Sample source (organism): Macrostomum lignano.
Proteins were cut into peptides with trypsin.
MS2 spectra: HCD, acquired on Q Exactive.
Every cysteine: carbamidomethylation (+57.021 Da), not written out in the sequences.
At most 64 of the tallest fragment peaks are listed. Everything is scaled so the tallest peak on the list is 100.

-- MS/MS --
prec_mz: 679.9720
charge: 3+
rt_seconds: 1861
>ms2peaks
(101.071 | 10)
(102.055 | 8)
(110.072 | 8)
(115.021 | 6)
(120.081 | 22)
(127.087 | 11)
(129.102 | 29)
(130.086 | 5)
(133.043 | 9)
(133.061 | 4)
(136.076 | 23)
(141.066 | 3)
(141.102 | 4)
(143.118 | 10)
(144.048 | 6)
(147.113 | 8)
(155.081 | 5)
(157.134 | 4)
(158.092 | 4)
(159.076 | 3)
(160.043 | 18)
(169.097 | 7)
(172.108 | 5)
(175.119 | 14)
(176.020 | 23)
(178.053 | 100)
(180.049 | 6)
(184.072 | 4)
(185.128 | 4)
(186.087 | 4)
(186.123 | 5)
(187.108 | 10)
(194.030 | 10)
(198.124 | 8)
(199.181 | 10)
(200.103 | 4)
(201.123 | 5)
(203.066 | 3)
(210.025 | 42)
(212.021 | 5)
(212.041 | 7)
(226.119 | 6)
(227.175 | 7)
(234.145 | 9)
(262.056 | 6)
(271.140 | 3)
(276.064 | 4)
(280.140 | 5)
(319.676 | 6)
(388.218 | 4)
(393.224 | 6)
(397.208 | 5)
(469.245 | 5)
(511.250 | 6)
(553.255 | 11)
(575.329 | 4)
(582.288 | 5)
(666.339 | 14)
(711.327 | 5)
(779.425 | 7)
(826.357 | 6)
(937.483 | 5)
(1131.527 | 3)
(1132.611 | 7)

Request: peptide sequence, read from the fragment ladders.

Charge 3+ and m/z 679.9720 put the neutral mass of the precursor at 2036.894 Da.

y series, C-terminal residue first, counted from water plus a proton (19.018):
y1 147.113: +128.095 = K
y2 234.145: +87.032 = S
y3 397.208: +163.063 = Y
y4 511.250: +114.042 = N
y5 582.288: +71.038 = A
y6 711.327: +129.039 = E
y7 826.357: +115.030 = D
Spacing between the final y ion and MH+: 1211.54 = a gap, not read here

b ladder, read from the N-terminal end, beginning with a proton (1.007):
b? 280.140: +279.133 = a gap, not read here
b? 393.224: +113.084 = L/I
b? 553.255: +160.031 = C(+57.02)
b? 666.339: +113.084 = L/I
b? 779.425: +113.086 = L/I
b? 937.483: +158.058 = a gap consistent with A + S, or G + T

b 937.483 plus y 826.357 differs from the neutral mass plus two protons by 275.07 = a gap consistent with C(+57.02) + D

Together the steps give [279.133]LCLL[158.058][275.07]DEANYSK, with each open stretch written as its mass. Each L may be isoleucine.

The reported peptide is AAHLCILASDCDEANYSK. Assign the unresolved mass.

279.133 = AAH (calculated 279.133)
158.058 = AS (calculated 158.069)
275.07 = DC[+57.0215] (calculated 275.058)
Whole peptide: calculated 2036.893 Da, measured 2036.894.

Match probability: 99%
Fragment ions:
  147.113 y1+
  234.145 y2+
  397.208 y3+
  511.250 y4+
  582.288 y5+
  711.327 y6+
  826.357 y7+
  280.140 b3+
  393.224 b4+
  553.255 b5+
  666.339 b6+
  779.425 b7+
  937.483 b9+
  469.245 b9++
  129.102 y1-H2O+
  130.086 y1-NH3+
  102.055 imm(E)
  110.072 imm(H)
  133.043 imm(C(cam))
  136.076 imm(Y)